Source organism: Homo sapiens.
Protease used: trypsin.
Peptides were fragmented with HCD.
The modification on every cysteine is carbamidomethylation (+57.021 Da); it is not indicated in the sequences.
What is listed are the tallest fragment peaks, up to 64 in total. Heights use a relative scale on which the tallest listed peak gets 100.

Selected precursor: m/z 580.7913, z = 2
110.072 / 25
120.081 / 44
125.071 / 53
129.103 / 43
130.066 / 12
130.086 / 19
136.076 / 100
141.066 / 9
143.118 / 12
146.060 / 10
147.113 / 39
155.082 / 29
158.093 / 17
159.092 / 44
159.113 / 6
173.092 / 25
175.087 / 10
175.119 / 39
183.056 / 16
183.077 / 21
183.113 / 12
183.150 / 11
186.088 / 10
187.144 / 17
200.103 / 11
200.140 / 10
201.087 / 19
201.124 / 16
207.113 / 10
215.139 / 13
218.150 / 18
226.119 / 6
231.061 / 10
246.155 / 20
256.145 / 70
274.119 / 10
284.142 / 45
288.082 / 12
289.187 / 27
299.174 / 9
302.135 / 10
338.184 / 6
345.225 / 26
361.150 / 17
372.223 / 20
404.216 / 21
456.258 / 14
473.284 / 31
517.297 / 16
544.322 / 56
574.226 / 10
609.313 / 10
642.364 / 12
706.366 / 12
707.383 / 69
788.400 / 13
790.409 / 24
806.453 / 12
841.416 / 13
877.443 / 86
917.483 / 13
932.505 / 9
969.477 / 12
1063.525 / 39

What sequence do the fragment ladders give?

Precursor at m/z 580.7913 and 2+, hence neutral mass 1159.568 Da.

y ions read from the C-terminal end; the starting point is water plus a proton (19.018):
y1 147.113: +128.095 = K
y2 218.150: +71.037 = A
y3 289.187: +71.037 = A
y4 404.216: +115.029 = D
y5 517.297: +113.081 = L/I
y7 790.409: +273.112 = a gap consistent with C(+57.02) + L/I, or S + W
y8 877.443: +87.034 = S
y9 1063.525: +186.082 = W
Last y -> MH+ (whole peptide): 97.05 = P

Sequence with mass gaps: PWS<gap 273.112>LDAAK. Mass does not tell L from I, so L stands for either.

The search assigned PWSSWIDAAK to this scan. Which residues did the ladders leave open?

273.112 = SW (calculated 273.111)
The peptide's calculated mass is 1159.566 Da.

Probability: 99%
Peak identities: 147.113 y1; 218.150 y2; 289.187 y3; 404.216 y4; 517.297 y5; 790.409 y7; 877.443 y8; 1063.525 y9; 284.142 b2; 129.103 y1-H2O; 130.086 y1-NH3; 200.140 y2-H2O; 201.124 y2-NH3; 256.145 a2; 361.150 int. WSS; 159.092 immonium W